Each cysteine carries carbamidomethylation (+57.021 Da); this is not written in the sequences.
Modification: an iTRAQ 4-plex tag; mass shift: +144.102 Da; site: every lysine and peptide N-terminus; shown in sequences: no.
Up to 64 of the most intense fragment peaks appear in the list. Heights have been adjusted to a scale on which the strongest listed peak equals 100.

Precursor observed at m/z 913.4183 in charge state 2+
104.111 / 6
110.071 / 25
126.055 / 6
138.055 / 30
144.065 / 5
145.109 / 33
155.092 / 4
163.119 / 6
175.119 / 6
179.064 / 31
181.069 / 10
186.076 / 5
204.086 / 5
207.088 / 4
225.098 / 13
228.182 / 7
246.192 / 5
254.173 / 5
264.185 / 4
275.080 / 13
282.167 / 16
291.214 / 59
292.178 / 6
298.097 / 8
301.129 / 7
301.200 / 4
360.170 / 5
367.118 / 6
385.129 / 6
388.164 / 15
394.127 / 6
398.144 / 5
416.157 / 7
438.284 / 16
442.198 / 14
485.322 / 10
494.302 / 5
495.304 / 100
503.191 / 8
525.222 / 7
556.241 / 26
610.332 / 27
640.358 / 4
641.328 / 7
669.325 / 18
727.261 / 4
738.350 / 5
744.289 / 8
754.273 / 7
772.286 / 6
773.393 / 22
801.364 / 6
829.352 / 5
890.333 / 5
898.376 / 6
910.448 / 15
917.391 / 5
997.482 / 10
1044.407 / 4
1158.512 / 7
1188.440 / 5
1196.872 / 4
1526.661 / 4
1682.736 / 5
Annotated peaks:
110.071  immonium H
145.109  intact tag
207.088  internal SH-H2O
225.098  internal SH
254.173  a1
275.080  internal CN
282.167  b1
291.214  y1
301.129  internal HY
367.118  internal CSH-H2O
385.129  internal CSH
388.164  internal CNL
416.157  internal HYD
438.284  y2
442.198  b2
495.304  y3
503.191  internal SHYD
556.241  b3
610.332  y4
641.328  a4
669.325  b4
773.393  y5
801.364  a5
829.352  b5
898.376  b6-H2O
910.448  y6
997.482  y7
1526.661  y11-H2O
Putative peptide: HCNLCSHYDGFK
Certainty: 99%
Calculated monoisotopic mass: 1824.8279 Da
Precursor mass error: -3.2 ppm
Explained intensity: 66%
Bond coverage: 11 of 11
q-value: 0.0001
Source protein: Prostate and testis expressed protein 13 (Pate13, D3YWX3)
Location: 29-40
Taxon: Mus musculus

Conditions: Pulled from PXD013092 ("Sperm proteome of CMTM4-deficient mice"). The sample was prepared from Mus musculus. Sample details: material: sperm; itraq mix: Cmtm4 knockout and wild type. Digestion enzyme: trypsin. The measurements were made on Q Exactive.